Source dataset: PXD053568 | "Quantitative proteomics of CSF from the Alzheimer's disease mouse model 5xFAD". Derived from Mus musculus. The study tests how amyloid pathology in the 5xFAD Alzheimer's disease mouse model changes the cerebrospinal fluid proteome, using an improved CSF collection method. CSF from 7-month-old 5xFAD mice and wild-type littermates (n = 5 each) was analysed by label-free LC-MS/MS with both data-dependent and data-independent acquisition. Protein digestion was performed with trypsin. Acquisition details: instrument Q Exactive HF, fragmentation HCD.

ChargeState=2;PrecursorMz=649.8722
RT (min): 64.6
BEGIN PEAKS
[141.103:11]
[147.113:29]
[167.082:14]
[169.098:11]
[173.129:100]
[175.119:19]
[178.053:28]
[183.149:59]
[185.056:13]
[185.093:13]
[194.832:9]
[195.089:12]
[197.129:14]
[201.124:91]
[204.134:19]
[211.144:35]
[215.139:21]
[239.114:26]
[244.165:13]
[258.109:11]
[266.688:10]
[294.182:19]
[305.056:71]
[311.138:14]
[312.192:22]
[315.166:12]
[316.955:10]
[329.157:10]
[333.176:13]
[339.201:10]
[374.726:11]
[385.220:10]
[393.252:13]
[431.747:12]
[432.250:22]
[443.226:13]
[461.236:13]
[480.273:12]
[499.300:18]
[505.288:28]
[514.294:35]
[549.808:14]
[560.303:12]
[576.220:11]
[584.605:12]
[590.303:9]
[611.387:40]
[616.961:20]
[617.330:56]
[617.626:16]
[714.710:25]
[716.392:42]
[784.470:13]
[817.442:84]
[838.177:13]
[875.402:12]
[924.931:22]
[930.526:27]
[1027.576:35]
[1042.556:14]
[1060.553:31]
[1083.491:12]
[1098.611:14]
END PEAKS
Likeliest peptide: SLAPLTVGVQE(cam)K
How sure: 0.40
Other possibilities: SLAPLTVGVQEK(cam) (0.35); none of these (0.25)
The doubt is over which residue is modified.
Precursor neutral mass: 1297.730 Da
Fragment ions (best match):
mz,ion
173.129,a2
201.124,b2
817.442,y7
183.149,internal PL-CO
617.330,y5
716.392,y6
1027.576,y9
211.144,internal PL
514.294,y9++
147.113,y1
505.288,y9-H2O++
930.526,y8
312.192,internal PLT
215.139,internal LT
294.182,internal PLT-H2O
549.808,y10++
1098.611,y10
197.129,internal LT-H2O
244.165,a3
333.176,y2
461.236,y3
443.226,y3-H2O
315.166,y2-H2O
560.303,y4
141.103,internal AP-CO
169.098,internal AP